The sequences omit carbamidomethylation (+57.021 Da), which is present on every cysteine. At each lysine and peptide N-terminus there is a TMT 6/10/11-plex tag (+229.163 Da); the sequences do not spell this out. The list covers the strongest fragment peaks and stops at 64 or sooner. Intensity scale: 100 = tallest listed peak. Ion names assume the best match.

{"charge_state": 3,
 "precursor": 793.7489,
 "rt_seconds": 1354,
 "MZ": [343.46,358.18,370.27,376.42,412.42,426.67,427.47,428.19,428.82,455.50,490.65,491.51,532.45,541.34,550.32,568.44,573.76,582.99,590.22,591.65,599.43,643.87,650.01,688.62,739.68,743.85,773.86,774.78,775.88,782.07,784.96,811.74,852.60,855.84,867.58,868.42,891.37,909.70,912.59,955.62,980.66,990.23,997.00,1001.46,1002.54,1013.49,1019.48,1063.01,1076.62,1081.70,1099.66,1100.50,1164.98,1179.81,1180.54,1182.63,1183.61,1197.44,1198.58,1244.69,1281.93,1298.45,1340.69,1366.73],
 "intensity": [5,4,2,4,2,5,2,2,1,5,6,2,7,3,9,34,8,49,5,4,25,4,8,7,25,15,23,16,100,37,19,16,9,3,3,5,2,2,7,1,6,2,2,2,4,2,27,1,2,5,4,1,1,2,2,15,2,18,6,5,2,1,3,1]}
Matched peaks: 376.42 y1 +K | 591.65 y3 +TN | 688.62 y4 +P | 912.59 y6 +GS(ph) | 1013.49 y7 +T | 1197.44 y9 +PS | 599.43 y9 2+ | 650.01 y10 2+ +T | 455.50 b2 +QP | 739.68 b5 +GQV | 852.60 b6 +I | 980.66 b8 +GA | 1081.70 b9 +T | 541.34 b9 2+ | 1182.63 b10 +T | 1099.66 y9-H3PO4 | 550.32 y9-H3PO4 2+ | 532.45 b9-H2O 2+ | 582.99 b10-H2O 2+ | 1183.61 b10 iso1 | 1198.58 y9 iso1
Best candidate: QPGQVIGATTPSTGS(ph)PTNK
P(correct): 95%
Competing matches: none
PTMs: phosphorylation on S15; Mass error: +0.0 ppm; Matched intensity: 37%; Bond coverage: 11 of 18; Protein: YEATS domain-containing protein 2 (YEATS2, Q9ULM3); Species: Homo sapiens; Order not shown by the fragments: Q1-P2, G3-V5, G7-A8, P11-S12, G14-S15, T17-N18

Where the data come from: The sample originates from Homo sapiens. The study asks which protein expression and phosphorylation changes follow microtubule depolymerization by vincristine in G1-phase primary acute lymphoblastic leukemia cells. Elutriated G1 cells were treated with vehicle or vincristine for 12 h, with or without palbociclib pretreatment to block death induction, in biological triplicate and measured by TMT-multiplexed phosphoproteomics and total proteomics. Sample details: strain: ALL-5 primary acute lymphoblastic leukemia cells; material: cells (G1 phase, elutriated); health: acute lymphoblastic leukemia; medium: Iscove's Modified Dulbecco's Medium with supplements; extract: phosphopeptide enriched (TiO2 and Fe-NTA). The digestion used trypsin. The instrument was Orbitrap Fusion Lumos. Fragment m/z values are accurate only to about 0.5.